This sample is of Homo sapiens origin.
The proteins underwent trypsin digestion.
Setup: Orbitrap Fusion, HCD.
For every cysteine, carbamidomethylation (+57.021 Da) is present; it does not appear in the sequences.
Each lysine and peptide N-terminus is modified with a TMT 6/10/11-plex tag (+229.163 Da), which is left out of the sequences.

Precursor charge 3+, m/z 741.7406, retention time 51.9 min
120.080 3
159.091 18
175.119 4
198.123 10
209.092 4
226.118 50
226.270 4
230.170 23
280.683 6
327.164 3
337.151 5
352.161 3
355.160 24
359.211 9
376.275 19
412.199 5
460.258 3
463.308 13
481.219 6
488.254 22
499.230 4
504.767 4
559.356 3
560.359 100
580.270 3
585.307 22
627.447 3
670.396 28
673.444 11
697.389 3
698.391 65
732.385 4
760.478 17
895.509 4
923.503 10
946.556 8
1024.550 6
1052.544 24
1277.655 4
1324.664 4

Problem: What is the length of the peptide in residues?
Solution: 15 amino acid residues.

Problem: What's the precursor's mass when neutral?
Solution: 2222.200 Da, which is the difference m/z − 1.00728 multiplied by 3.

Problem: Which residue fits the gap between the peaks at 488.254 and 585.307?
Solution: The gap equals 97.053 and corresponds to proline (P), which has a residue mass of 97.053.

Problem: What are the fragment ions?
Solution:
y1 +K: 376.275
y2 +S: 463.308
y3 +P: 560.359
y3^2+: 280.683
y4 +L: 673.444
y5 +S: 760.478
y6 +W: 946.556
b1 +E: 359.211
b2 +E: 488.254
b3 +P: 585.307
b4 +I: 698.391
b6 +PQ: 923.503
b7 +E: 1052.544
b9 +PQ: 1277.655
a2: 460.258
a4: 670.396
a6: 895.509
a7: 1024.550
int. PQ-CO: 198.123
int. PQ: 226.118
int. PQE-H2O: 337.151
int. PQE: 355.160
int. PQW: 412.199
int. PQWS: 499.230
int. PQEPQ: 580.270
immonium W: 159.091
intact tag: 230.170

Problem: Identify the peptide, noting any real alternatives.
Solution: EEPIPQEPQWSLPSK (0.99)

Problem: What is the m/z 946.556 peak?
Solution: At m/z 946.556: y6, corresponding to the last 6 residues (WSLPSK), charge 1+.

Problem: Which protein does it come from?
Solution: MAP7 domain-containing protein 1 (MAP7D1, Q3KQU3), residues 764 to 778.